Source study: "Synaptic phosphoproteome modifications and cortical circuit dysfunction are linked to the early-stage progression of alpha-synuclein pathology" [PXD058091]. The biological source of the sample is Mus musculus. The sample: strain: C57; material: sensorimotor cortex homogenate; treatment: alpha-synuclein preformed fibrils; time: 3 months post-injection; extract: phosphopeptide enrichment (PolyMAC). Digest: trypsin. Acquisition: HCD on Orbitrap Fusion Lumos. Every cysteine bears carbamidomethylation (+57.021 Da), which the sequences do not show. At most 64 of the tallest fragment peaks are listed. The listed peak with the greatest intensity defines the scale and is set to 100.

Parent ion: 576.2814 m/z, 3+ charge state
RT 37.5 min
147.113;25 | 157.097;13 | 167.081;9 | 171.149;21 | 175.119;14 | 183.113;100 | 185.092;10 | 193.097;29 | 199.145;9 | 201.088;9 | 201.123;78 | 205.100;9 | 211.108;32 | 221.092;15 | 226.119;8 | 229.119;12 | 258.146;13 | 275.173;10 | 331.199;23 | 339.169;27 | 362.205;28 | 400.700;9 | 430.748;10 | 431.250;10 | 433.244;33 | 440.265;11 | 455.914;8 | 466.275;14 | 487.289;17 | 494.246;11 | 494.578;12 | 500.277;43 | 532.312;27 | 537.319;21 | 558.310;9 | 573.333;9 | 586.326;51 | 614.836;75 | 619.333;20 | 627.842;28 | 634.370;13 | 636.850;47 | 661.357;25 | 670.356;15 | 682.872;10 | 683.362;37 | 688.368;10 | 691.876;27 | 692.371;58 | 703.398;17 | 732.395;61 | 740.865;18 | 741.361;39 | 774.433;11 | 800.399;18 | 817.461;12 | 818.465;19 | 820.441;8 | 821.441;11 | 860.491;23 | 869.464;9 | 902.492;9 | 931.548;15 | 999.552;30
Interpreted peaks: 147.11 = y1, 201.12 = a2, 211.11 = b2-H2O, 229.12 = b2, 258.15 = y2-NH3, 275.17 = y2, 339.17 = b3-H2O, 362.21 = y3, 430.75 = y8^2, 431.25 = y8^2 M+1, 433.24 = y4, 487.29 = y9^2, 532.31 = y5, 586.33 = y11-H3PO4^2, 636.85 = y12-H3PO4^2, 661.36 = y6, 732.40 = y7, 740.87 = y13-H2O^2, 860.49 = y8
Best match: EVQTS[Phospho]ELKAEVASQK [highly likely, 95%]
PTMs: phosphorylation on S5; Mass error: +2.2 ppm; Matched intensity: 38%; Bonds covered: 10 of 14; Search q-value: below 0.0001; Source protein: Band 4.1-like protein 2 (Epb41l2, O70318); Location: 189-203; Taxon: Mus musculus; Order not fixed by the main ion series: E1-V2, Q3-E6